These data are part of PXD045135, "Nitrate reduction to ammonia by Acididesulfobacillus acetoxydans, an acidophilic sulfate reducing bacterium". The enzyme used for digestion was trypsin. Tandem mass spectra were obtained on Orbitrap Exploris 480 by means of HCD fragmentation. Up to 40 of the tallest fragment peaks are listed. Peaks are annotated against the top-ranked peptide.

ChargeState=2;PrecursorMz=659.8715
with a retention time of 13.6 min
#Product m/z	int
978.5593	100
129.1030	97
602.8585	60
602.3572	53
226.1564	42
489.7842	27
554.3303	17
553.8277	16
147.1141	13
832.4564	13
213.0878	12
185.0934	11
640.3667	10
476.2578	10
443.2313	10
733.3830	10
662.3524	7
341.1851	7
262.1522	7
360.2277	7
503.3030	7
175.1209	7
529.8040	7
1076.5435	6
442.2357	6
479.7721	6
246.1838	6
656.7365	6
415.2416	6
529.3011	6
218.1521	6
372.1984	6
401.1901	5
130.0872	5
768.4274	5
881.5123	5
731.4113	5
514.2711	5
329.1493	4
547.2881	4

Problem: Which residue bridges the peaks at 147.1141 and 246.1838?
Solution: The distance between the peaks is 99.0697, which fits the residue mass of valine (V), 99.0684.

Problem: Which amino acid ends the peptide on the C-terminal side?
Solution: Lysine, written K.

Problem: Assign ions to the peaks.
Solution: 129.1030 y1-H2O, 130.0872 y1-NH3, 147.1141 y1, 185.0934 a2, 213.0878 b2, 226.1564 PK internal, 246.1838 y2, 341.1851 b3, 489.7842 y8++, 503.3030 y4, 553.8277 y9++, 554.3303 y9++ M+1, 602.3572 y10++, 602.8585 y10++ M+1, 640.3667 y5, 662.3524 b6-NH3, 733.3830 PLQHWA internal, 768.4274 y6, 881.5123 y7, 978.5593 y8

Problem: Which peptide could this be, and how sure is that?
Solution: DPKPLQHWAVK
Match confidence: 99%

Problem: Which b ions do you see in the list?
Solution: b2 and b3.

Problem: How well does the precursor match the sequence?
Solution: The theoretical m/z is 659.8670, which gives an error of +6.9 ppm.